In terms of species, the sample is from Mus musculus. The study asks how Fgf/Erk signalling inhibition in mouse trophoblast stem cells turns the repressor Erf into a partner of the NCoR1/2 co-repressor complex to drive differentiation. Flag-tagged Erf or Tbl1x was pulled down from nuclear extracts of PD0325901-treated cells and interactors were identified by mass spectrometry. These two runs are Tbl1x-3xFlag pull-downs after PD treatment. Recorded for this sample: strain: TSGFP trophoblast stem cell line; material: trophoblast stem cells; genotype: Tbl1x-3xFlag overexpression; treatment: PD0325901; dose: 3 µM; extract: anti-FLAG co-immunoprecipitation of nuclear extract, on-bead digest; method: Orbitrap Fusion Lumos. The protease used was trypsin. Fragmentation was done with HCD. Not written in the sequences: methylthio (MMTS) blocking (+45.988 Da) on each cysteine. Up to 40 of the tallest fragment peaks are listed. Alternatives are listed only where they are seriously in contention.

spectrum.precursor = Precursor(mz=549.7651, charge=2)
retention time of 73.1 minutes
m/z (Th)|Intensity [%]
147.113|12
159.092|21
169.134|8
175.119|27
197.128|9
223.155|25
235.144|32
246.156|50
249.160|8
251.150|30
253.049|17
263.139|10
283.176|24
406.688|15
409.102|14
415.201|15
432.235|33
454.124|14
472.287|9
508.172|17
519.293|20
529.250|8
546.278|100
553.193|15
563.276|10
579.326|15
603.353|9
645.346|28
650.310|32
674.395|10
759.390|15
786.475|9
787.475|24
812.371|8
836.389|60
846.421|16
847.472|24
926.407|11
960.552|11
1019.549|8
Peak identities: Imm-W (159.092) | y1 (175.119) | a2 (235.144) | y2 (246.156) | b2 (263.139) | y5 (563.276) | y6 (650.310) | y7 (836.389)
Sequence: VYWSTTDAR [0.99]
PTMs: none | Chemical formula: C49H71N13O16 | Theoretical neutral mass: 1097.5142 Da | Precursor mass error: +1.3 ppm | Share of listed intensity explained: 29% | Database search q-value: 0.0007 | Taxon: Mus musculus